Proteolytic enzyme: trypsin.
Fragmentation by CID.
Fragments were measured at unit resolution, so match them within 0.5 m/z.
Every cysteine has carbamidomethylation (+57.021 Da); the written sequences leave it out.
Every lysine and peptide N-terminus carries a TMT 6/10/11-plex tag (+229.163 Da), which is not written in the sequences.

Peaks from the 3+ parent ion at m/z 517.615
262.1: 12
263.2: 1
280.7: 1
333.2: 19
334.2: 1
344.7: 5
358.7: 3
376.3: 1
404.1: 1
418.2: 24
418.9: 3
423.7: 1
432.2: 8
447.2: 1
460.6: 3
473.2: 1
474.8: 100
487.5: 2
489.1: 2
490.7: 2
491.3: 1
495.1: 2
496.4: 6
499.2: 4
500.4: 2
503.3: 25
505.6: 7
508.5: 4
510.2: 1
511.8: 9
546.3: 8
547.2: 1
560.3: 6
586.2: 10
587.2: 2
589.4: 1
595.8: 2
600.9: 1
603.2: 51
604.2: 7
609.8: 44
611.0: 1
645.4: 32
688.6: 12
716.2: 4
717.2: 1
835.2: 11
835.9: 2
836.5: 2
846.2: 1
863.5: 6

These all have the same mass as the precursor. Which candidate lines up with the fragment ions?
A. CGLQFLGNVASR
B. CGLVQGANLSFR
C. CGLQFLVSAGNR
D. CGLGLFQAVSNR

The answer is CGLQFLGNVASR, option A.

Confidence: high
Peak labels:
mz,ion
262.1,y(2) +SR
333.2,y(3) +A
546.3,y(5) +NV
603.2,y(6) +G
358.7,y(7)^2 +L
863.5,y(8) +F
496.4,y(9)^2 +Q
560.3,b(3) +CGL
418.2,b(5)^2 +QF
474.8,b(6)^2 +L
503.3,b(7)^2 +G
609.8,b(9)^2 +NV
645.4,b(10)^2 +A
586.2,y(6)-NH3
511.8,p-H2O^3
547.2,y(5) isotope
587.2,y(6)-NH3 isotope
604.2,y(6) isotope